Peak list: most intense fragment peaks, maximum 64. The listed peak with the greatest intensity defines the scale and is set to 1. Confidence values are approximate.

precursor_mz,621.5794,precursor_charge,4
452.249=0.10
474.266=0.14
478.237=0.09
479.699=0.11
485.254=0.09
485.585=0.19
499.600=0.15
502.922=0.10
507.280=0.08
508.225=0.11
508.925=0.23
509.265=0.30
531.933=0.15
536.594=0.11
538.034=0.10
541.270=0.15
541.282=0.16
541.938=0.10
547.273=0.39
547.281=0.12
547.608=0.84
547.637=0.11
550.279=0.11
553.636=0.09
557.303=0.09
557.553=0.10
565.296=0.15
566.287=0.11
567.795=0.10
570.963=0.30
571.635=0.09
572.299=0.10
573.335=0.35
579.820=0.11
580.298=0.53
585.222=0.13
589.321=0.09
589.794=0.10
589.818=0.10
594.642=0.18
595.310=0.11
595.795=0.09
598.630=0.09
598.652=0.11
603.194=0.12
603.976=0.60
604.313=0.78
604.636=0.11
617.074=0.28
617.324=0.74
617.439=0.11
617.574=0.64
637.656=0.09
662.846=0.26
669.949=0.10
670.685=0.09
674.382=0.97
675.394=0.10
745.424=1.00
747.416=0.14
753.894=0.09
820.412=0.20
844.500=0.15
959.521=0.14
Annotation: y4+ (474.266), y5+ +V (573.335), y6+ +T (674.382), y7+ +A (745.424), y8+ +V (844.500), y9+ +D (959.521), y11++ +EA (580.298), b11++ (662.846), b12+++ +E (485.254), b13+++ +A (508.925), b14++ +D (820.412), b14+++ (547.273), b16+++ +VA (603.976), b17+++ +T (637.656), b18+++ +V (670.685), b10-H2O++ (589.794), b13-H2O++ (753.894), precursor-H2O++++ (617.074), precursor-NH3++++ (617.324), b16+++ isotope (604.313), precursor-NH3++++ isotope (617.574)
First choice: EERRPSPKESKEADVATVRLGE
P(correct): 90%
Lower-ranked matches: none in contention
Monoisotopic mass: 2482.2776 Da
Precursor mass error: +4.4 ppm
Share of listed intensity explained: 57%
Bonds covered: 8 of 21
Measured neutral mass: 2482.288 Da
Order not fixed by the main ion series: E1-K11, R19-E22

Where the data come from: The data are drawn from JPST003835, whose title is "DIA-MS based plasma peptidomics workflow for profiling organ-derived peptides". Species: Mus musculus. The sample: material: cerebellum; extract: endogenous peptide extract. The peptides were analyzed without enzymatic digestion. Data acquired on timsTOF HT.